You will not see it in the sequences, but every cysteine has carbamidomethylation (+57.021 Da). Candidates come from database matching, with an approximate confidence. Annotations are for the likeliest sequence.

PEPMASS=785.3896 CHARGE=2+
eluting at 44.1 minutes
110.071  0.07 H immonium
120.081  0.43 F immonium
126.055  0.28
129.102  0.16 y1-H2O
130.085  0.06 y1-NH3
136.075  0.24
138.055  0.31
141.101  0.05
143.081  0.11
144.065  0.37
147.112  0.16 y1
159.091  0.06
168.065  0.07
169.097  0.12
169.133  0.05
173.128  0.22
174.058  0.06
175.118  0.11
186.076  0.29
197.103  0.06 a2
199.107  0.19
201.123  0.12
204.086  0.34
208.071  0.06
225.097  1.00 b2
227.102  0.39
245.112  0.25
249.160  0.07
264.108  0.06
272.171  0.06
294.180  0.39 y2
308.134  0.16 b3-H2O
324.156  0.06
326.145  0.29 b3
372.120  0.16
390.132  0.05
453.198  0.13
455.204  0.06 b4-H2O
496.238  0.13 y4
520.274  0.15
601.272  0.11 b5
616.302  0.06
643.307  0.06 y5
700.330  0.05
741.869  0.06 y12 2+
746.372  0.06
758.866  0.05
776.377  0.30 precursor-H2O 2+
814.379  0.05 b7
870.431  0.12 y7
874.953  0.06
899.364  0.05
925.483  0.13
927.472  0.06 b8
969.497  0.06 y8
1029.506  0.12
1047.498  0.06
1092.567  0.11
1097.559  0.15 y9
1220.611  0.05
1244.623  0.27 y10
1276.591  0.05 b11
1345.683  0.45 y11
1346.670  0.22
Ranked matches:
1. SHTFQVNLFSDFK, probability 99%
Modified residues: none
Theoretical neutral mass: 1568.7623 Da
Precursor mass error: +1.5 ppm
Explained intensity: 46%
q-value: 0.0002

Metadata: Experimental condition: material: salivary glands (mature females); extract: soluble protein, trypsin digest. The protease here was trypsin. Data were collected on Q Exactive Plus.